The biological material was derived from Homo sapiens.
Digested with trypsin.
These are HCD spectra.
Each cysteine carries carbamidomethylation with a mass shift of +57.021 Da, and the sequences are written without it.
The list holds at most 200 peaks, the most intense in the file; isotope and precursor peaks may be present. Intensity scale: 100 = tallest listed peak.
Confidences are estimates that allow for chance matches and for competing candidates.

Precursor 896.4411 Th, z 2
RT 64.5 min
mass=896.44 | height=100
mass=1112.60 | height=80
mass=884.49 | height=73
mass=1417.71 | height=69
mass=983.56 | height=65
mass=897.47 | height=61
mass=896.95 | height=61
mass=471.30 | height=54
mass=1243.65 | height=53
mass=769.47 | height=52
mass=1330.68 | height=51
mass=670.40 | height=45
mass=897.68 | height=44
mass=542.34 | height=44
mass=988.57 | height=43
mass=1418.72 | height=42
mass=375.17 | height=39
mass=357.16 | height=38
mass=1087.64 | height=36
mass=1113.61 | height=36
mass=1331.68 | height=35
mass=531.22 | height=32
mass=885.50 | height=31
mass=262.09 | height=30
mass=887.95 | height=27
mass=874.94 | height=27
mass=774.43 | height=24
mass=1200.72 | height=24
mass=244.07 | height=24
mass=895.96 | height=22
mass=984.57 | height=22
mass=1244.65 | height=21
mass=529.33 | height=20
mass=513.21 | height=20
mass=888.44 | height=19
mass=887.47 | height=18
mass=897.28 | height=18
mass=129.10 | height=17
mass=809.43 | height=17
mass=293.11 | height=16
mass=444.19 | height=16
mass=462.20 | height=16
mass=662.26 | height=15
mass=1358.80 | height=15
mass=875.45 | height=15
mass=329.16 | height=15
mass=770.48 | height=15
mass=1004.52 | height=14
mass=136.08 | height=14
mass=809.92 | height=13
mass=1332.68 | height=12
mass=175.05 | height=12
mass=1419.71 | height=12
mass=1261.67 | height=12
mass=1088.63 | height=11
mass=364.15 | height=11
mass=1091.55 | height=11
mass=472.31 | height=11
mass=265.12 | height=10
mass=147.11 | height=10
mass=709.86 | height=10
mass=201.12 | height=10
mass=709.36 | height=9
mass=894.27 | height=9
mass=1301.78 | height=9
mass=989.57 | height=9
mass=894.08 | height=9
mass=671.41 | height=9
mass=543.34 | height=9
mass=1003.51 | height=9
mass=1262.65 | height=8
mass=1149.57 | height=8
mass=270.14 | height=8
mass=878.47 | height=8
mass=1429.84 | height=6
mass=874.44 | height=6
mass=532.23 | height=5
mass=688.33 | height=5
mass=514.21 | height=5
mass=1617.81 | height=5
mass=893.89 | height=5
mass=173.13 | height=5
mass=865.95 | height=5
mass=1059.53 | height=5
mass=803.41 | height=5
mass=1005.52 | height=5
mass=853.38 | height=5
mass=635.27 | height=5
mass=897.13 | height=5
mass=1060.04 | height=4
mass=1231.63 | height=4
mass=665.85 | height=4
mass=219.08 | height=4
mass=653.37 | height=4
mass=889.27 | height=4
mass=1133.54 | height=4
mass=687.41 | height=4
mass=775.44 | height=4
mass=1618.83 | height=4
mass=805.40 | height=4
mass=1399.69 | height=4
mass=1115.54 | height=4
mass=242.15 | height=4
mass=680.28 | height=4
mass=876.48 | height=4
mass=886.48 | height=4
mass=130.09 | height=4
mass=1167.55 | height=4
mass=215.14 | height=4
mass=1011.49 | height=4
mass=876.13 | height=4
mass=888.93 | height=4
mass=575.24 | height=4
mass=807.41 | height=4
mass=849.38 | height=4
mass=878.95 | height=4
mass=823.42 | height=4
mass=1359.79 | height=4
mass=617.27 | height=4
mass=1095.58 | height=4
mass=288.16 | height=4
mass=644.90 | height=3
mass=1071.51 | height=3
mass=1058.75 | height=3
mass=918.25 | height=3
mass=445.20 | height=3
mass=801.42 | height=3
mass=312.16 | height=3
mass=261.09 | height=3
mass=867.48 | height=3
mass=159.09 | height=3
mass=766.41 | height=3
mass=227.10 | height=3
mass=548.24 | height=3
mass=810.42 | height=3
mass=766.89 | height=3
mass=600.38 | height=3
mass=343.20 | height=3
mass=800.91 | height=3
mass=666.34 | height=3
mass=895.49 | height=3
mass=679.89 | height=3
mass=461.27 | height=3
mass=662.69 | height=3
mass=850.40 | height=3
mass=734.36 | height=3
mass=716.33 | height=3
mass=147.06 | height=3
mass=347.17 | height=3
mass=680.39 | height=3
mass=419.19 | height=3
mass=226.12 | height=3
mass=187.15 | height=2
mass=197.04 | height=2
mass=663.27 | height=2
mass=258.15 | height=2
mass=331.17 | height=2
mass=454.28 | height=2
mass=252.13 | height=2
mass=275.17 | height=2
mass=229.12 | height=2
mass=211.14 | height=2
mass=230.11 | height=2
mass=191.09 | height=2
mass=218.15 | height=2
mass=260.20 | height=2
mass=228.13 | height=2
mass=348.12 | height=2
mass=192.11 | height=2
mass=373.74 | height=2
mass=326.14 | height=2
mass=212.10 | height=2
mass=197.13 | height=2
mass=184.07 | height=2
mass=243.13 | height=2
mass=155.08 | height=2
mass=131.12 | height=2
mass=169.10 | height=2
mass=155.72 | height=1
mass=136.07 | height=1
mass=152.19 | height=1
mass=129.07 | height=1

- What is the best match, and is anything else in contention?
  [+43.0058]-MSLSSMEVDVQAPRAK
Conf.: confident, 99%

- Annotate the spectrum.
  precursor++ at 896.44, y10 at 1112.60, y8 at 884.49, y13 at 1417.71, y9 at 983.56, precursor++ isotope at 896.95, y4 at 471.30, y11 at 1243.65, y7 at 769.47, y12 at 1330.68, y6 at 670.40, y5 at 542.34, y13 isotope at 1418.72, b3 at 375.17, b3-H2O at 357.16, y10 isotope at 1113.61, y12 isotope at 1331.68, b5-H2O at 531.22, y8 isotope at 885.50, b2 at 262.09, b2-H2O at 244.07, y9 isotope at 984.57, y11 isotope at 1244.65, y1-H2O at 129.10, b4-H2O at 444.19, b4 at 462.20, b6-H2O at 662.26, y12 2nd isotope at 1332.68, b1 at 175.05, y13 2nd isotope at 1419.71, y4 isotope at 472.31, y1 at 147.11, y13++ isotope at 709.86, y2-NH3 at 201.12, y13++ at 709.36, y6 isotope at 671.41, y5 isotope at 543.34, internal SLS-H2O at 270.14, b5-H2O isotope at 532.23, y15 at 1617.81, y12++ at 665.85, internal SM at 219.08, y6-NH3 at 653.37, y15 isotope at 1618.83, y13-H2O at 1399.69, b6 at 680.28, y1-NH3 at 130.09, y10-NH3 at 1095.58, internal SLS at 288.16, b4-H2O isotope at 445.20, y15-NH3++ isotope at 801.42, internal ME at 261.09, y8-NH3 at 867.48, y15-NH3++ at 800.91, y12++ isotope at 666.34, a1 at 147.06, a3 at 347.17, internal LSSM at 419.19, b6-H2O isotope at 663.27, y4-NH3 at 454.28, internal EV at 229.12, internal SM-CO at 191.09, y2 at 218.15, internal VQ at 228.13, internal SME at 348.12, internal AP at 169.10